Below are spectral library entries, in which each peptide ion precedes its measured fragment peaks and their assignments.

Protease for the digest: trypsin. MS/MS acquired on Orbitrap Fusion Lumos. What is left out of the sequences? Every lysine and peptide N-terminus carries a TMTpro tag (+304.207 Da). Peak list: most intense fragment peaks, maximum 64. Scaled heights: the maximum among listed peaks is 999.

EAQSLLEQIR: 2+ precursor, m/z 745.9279
175.12=95 y1
226.83=61
230.17=77
258.11=41
271.18=26 y2-17
274.69=28
288.20=47 y2
305.21=39 intact tag
314.68=29
351.69=35
360.17=24
371.19=20 int(LEQ)
381.22=18
382.21=19
388.29=19
399.23=28 y3-17
406.26=26 a1
408.23=72
416.26=128 y3
417.24=24
420.24=29
434.26=149 b1
451.32=71
473.78=37
478.71=20
505.29=53 b2
543.23=65
545.30=34 y4
548.37=215
567.28=32
633.35=58 b3
658.39=36 y5
662.41=38
668.32=78
702.37=41 b4-18
720.38=93 b4
724.92=22
736.92=75 prec-18^2+
771.47=33 y6
815.46=34 b5-18
828.35=56
833.47=162 b5
858.50=77 y7
946.55=103 b6
956.41=26
986.56=69 y8
1021.46=25
1057.60=253 y9
1075.59=121 b7
1085.45=81
1092.61=18
1186.64=52
1203.65=63 b8
1232.52=22
1243.67=27
1258.68=18
1261.68=114
1316.70=90
1317.71=110
1318.71=124
1329.71=257
1333.72=755
1335.73=999
1363.72=69
Certainty: very high, 99%

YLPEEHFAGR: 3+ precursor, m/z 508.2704
110.07=373 immonium H
215.11=78 y2-17
226.82=513
226.83=166
227.10=135 int(PE)
230.17=226
238.08=96
273.12=96
285.13=126 int(HF)
294.16=298 y5^2+
295.10=119
303.18=306 y3
305.21=405 intact tag
323.52=61
349.67=123 y6-18^2+
356.14=103 int(PEE)
376.25=124
388.29=127
390.30=125
392.24=50
406.14=265
418.30=633
440.28=205 a1
443.73=80
450.25=761 y4
451.32=332
468.28=999 b1
471.72=154 y8^2+
475.32=75
547.34=299
553.37=101 a2
580.36=166
581.36=963 b2
587.31=380 y5
603.38=114
604.36=69
684.86=233
685.36=234
716.35=196 y6
718.41=85
807.46=203 b4
815.42=110
827.38=100 y7-18
845.39=200 y7
936.50=148 b5
942.44=556 y8
1055.53=96 y9
1549.83=62
Certainty: very high, 99%